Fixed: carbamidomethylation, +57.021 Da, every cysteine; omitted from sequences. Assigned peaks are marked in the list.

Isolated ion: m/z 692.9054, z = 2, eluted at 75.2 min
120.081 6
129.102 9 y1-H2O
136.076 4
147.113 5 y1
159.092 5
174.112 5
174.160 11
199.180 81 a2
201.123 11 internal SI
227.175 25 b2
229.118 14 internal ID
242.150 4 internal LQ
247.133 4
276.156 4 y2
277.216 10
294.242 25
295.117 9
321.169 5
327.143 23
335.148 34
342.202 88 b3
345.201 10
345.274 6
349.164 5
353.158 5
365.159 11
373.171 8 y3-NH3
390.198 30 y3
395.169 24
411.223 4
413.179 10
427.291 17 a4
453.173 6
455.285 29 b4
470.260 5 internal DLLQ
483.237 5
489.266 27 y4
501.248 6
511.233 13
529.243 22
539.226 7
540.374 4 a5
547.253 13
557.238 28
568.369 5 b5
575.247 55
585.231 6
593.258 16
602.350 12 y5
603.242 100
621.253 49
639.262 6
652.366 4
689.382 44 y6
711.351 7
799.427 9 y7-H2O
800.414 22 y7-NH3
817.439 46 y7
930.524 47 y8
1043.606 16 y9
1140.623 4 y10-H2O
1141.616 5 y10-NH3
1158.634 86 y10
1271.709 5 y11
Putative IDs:
1. LIDLLQSIVNEK (high)
Calculated monoisotopic mass: 1383.7973 Da
Mass error: -0.8 ppm
Backbone bonds with an ion: 11 of 11
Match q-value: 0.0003
Protein match: phosphoglucomutase (alpha-D-glucose-1,6-bisphosphate-dependent) (PGM2, A0A1D8PSA9)
Protein positions: 444-455
Organism: Candida albicans
Precursor neutral mass: 1383.796 Da

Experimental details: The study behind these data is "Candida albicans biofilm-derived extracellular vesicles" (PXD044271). Species of origin: Candida albicans. Sample conditions: strain: SC5314; material: biofilm-derived extracellular vesicles; medium: RPMI 1640 with HEPES; time: 48 h biofilm growth. Protease: trypsin. Data acquired on Q Exactive HF.